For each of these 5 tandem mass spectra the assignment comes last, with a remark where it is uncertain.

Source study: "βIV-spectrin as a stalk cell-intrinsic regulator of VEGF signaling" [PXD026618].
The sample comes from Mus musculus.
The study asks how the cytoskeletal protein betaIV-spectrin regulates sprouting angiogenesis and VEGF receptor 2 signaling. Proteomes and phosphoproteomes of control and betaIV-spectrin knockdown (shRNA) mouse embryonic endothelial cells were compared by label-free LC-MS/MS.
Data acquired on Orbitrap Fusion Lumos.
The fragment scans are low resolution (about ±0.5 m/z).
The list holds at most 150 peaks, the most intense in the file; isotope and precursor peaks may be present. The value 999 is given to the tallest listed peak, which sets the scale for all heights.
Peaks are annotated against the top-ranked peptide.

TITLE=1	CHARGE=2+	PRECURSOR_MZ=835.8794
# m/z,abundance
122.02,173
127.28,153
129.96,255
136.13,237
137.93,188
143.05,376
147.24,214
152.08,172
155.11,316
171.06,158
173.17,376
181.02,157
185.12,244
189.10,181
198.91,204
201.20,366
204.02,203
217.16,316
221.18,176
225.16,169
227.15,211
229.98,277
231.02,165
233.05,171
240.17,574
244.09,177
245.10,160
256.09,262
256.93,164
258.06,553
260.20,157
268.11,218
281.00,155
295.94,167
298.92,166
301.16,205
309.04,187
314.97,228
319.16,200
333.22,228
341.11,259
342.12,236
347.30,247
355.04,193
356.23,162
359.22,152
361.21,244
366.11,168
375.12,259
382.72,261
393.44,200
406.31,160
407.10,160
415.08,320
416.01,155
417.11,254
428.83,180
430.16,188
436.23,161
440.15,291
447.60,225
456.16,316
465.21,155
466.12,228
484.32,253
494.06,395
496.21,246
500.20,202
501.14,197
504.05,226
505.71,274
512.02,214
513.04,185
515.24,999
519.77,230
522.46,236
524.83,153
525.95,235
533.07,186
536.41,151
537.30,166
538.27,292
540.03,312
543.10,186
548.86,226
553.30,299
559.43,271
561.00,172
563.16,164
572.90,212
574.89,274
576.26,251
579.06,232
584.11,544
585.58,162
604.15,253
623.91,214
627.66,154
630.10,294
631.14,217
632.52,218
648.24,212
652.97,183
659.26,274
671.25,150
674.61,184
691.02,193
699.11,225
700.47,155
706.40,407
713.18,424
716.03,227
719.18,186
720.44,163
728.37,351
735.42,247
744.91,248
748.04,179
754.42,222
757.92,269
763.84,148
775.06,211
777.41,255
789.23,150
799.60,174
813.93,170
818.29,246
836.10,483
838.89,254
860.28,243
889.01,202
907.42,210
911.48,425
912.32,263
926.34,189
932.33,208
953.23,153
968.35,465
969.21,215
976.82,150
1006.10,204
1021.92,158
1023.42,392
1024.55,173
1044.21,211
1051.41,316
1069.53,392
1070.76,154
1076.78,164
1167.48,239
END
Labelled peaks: 147.24 -> y1 +K, 260.20 -> y2 +L, 347.30 -> y3 +S, 515.24 -> y5 +PA, 1167.48 -> y11, 189.10 -> b2 +ST, 860.28 -> b9, 911.48 -> y9-H3PO4, 968.35 -> y10-H3PO4, 1069.53 -> y11-H3PO4, 171.06 -> b2-H2O, 258.06 -> b3-H2O, 361.21 -> a4, 969.21 -> y10-H3PO4 iso1
What it could be: {"STSIDTGPTES[Phospho]PASLK": "98%"}
Chemical formula: C66H112N17O31P
Theoretical neutral mass: 1669.7448 Da
Precursor mass error: -0.3 ppm
Protein match: Intersectin-1 (Itsn1, Q9Z0R4)
Species: Mus musculus

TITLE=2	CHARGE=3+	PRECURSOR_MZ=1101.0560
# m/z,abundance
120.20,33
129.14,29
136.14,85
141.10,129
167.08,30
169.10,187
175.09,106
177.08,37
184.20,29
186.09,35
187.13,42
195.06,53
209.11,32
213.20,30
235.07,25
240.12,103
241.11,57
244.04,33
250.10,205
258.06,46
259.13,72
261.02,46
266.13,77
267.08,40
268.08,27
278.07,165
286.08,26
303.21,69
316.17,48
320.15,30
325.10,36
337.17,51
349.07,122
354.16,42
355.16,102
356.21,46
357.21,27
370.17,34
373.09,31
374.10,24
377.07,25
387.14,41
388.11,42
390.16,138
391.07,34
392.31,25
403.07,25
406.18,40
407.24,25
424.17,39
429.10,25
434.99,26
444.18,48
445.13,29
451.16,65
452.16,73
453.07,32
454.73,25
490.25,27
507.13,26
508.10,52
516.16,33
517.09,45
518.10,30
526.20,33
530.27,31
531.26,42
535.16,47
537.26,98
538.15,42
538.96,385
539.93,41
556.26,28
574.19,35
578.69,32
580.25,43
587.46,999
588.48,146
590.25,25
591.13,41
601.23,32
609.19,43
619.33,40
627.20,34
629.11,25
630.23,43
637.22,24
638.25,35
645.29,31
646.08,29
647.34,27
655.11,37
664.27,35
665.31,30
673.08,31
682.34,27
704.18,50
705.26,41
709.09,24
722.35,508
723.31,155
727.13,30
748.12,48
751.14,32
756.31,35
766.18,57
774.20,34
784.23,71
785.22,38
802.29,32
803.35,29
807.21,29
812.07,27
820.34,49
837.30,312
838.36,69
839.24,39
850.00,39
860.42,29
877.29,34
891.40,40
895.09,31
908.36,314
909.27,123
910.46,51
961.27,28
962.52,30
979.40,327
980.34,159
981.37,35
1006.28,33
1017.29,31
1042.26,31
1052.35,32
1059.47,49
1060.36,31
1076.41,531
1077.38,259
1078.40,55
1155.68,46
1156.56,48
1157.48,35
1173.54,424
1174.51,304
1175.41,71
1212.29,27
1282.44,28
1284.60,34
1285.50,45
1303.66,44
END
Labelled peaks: 175.09 -> y1 +R, 303.21 -> y3 +GA, 390.16 -> y4 +S, 537.26 -> y5 +F, 722.35 -> y7 +GQ, 837.30 -> y8 +D, 908.36 -> y9 +A, 979.40 -> y10 +A, 1076.41 -> y11 +P, 538.96 -> y11++, 1173.54 -> y12 +P, 587.46 -> y12++, 278.07 -> b2 +NY, 349.07 -> b3 +A, 406.18 -> b4 +G, 535.16 -> b5 +E, 664.27 -> b6 +E, 1284.60 -> y13-H2O, 250.10 -> a2, 136.14 -> imm(Y), 391.07 -> y4 iso1, 538.15 -> y5 iso1, 723.31 -> y7 iso1, 838.36 -> y8 iso1, 909.27 -> y9 iso1, 980.34 -> y10 iso1, 1077.38 -> y11 iso1, 1174.51 -> y12 iso1
What it could be: {"NYAGEEEEEGS[Phospho]GS[Phospho]S[Phospho]EGFEPPAADGQFSGAR": "99%"}
Chemical formula: C127H184N35O63P3
Theoretical neutral mass: 3300.1483 Da
Precursor mass error: -0.6 ppm
Protein match: Y-box-binding protein 3 (Ybx3, Q9JKB3)
Species: Mus musculus

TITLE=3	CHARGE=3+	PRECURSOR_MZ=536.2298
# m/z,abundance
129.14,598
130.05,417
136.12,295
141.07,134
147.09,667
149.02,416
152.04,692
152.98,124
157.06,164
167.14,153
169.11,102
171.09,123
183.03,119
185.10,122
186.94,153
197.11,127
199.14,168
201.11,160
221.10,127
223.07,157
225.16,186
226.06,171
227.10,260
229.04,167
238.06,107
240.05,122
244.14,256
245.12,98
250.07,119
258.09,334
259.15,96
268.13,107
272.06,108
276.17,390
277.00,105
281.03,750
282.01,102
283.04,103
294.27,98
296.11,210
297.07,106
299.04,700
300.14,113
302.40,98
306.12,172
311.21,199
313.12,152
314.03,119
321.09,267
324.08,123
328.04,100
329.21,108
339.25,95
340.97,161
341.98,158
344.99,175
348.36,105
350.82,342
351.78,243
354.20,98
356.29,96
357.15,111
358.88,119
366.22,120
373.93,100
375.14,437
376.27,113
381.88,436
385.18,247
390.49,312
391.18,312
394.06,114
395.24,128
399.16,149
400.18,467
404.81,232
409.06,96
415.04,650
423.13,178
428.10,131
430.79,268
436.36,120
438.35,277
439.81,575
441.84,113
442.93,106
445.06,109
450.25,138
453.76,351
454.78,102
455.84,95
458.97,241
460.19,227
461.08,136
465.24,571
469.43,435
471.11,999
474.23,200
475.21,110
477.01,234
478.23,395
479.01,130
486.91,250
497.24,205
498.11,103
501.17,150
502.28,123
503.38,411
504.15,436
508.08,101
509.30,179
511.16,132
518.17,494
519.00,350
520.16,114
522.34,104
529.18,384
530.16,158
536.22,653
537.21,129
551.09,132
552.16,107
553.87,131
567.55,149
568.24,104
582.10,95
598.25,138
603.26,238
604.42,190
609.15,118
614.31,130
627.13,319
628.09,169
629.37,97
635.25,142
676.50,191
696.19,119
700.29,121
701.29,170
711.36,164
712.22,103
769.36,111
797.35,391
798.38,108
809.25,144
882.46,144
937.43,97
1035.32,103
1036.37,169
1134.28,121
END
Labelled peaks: 147.09 -> y1 +K, 276.17 -> y2 +E, 375.14 -> y3 +V, 474.23 -> y4 +V, 603.26 -> y5 +E, 700.29 -> y6 +P, 350.82 -> y6++, 244.14 -> b2 +RS, 627.13 -> b5 +S[Phospho]SE, 313.12 -> b3-H3PO4, 400.18 -> b4-H3PO4, 529.18 -> b5-H3PO4, 453.76 -> b8-H3PO4++, 518.17 -> b9-H3PO4++, 129.14 -> a1 or y1-H2O, 376.27 -> y3 iso1, 530.16 -> b5-H3PO4 iso1, 628.09 -> b5 iso1
What it could be: {"RSS[Phospho]SELS[Phospho]PEVVEK": "50%", "RSSS[Phospho]ELS[Phospho]PEVVEK": "40%", "RS[Phospho]SSELS[Phospho]PEVVEK": "10%"}
Protein match: Serine/arginine repetitive matrix protein 2 (Srrm2, Q8BTI8)
Species: Mus musculus

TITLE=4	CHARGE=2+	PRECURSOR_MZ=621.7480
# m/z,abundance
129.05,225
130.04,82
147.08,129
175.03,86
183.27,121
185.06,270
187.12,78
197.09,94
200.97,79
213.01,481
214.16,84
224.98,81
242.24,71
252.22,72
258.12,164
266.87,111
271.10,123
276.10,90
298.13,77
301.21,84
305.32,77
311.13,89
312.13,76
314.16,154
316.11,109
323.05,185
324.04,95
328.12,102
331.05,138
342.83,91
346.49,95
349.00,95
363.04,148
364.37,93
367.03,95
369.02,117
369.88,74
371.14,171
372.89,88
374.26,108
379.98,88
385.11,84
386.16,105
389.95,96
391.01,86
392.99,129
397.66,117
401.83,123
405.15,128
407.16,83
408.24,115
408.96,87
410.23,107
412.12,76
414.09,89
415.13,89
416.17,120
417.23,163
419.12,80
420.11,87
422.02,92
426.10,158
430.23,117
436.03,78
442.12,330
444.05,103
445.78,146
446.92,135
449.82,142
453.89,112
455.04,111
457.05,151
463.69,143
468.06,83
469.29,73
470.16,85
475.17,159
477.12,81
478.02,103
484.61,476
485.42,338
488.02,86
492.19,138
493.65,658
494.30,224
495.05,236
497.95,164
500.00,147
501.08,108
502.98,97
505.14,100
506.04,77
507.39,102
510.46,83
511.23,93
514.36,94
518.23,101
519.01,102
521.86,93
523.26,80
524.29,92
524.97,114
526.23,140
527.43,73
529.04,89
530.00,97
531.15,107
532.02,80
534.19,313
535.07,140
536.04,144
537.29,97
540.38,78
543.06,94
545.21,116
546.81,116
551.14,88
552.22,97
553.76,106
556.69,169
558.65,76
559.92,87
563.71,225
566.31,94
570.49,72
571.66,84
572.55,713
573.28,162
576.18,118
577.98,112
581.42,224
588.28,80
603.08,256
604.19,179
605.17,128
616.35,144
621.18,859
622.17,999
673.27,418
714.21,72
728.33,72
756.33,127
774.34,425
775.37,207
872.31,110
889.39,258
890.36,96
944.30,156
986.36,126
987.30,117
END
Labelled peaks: 147.08 -> y1 +K, 276.10 -> y2 +E, 405.15 -> y3 +E, 714.21 -> y6 +AAS[Phospho], 872.31 -> y8 +TG, 494.30 -> y9++ +D, 371.14 -> b4, 129.05 -> y1-H2O, 545.21 -> y5-H3PO4, 616.35 -> y6-H3PO4, 673.27 -> y7-H3PO4, 774.34 -> y8-H3PO4, 889.39 -> y9-H3PO4, 986.36 -> y10-H3PO4, 511.23 -> b6-H2O, 572.55 -> precursor-H3PO4++, 775.37 -> y8-H3PO4 iso1, 890.36 -> y9-H3PO4 iso1
What it could be: {"GTPDTGAAS[Phospho]EEK": "70%", "GTPDT[Phospho]GAASEEK": "25%"}
Protein match: Eukaryotic translation initiation factor 5B (Eif5b, Q05D44)
Species: Mus musculus

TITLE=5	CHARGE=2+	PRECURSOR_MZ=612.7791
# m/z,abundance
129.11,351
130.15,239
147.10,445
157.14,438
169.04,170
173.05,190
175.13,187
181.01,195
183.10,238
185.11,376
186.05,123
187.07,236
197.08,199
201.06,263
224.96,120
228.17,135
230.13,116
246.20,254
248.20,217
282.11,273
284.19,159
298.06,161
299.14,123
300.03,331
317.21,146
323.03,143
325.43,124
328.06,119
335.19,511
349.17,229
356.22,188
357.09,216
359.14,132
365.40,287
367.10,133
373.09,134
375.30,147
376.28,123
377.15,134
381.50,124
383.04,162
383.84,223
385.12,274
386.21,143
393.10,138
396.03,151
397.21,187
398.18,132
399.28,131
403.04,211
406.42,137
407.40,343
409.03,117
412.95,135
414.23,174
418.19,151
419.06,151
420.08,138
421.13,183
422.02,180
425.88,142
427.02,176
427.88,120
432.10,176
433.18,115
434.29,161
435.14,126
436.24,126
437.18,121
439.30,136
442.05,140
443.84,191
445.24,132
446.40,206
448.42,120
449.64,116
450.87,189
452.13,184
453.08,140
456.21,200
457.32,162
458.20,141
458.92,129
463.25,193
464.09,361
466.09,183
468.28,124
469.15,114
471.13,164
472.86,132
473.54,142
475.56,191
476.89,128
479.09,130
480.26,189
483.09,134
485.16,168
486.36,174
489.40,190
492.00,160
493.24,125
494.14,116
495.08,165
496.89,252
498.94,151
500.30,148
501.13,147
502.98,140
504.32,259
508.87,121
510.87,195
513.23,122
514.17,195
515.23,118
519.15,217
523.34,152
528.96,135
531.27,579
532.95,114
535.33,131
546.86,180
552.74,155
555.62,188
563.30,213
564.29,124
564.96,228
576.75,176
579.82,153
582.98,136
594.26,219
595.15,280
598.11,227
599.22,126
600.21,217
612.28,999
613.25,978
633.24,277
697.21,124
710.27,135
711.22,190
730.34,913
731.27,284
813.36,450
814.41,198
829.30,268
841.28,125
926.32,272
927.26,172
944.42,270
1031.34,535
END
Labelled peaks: 175.13 -> y1 +R, 246.20 -> y2 +A, 375.30 -> y3 +E, 504.32 -> y4 +E, 633.24 -> y5 +E, 730.34 -> y6 +P, 201.06 -> b2 +VT, 495.08 -> b4 +LT[Phospho], 157.14 -> y1-H2O, 813.36 -> y7-H3PO4, 407.40 -> y7-H3PO4++, 183.10 -> b2-H2O, 397.21 -> b4-H3PO4, 173.05 -> a2, 731.27 -> y6 iso1, 814.41 -> y7-H3PO4 iso1
What it could be: {"VTLT[Phospho]PEEEAR": "98%"}
Chemical formula: C48H82N13O22P
Theoretical neutral mass: 1223.5435 Da
Precursor mass error: +0.1 ppm
Protein match: L-lactate dehydrogenase A chain (Ldha, P06151)
Species: Mus musculus